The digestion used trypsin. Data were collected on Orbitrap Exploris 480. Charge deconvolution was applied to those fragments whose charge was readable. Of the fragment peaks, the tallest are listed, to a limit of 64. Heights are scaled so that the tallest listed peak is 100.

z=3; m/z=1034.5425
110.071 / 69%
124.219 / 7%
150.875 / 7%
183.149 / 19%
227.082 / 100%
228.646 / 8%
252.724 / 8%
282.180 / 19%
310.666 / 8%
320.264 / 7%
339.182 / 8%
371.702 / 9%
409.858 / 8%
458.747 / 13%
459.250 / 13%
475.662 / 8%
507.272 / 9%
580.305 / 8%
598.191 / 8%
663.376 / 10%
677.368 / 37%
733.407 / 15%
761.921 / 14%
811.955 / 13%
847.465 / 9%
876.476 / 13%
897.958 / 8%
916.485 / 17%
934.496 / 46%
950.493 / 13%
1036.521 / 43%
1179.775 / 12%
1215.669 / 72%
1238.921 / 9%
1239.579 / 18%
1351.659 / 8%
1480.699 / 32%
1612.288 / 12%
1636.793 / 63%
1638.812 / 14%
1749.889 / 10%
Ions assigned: {"1036.521": "y9", "1351.659": "y12", "1480.699": "y13", "1636.793": "y15", "1749.889": "y16", "580.305": "b3", "847.465": "b6", "934.496": "b7", "1215.669": "b10", "733.407": "b12++", "761.921": "b13++", "916.485": "b7-H2O", "282.180": "PIA internal", "110.071": "immonium H"}
Proposed peptides:
* (tmtpro)-SMGPLGSPIAHIGVELSDSPYVAVNMR (good, 90%)
PTMs: a TMTpro tag on the N-terminus | Monoisotopic mass: 3100.6010 Da | Bonds covered: 10 of 26 | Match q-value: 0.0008 | Neutral mass: 3100.606 Da | Peptide ends: one end was not made by the enzyme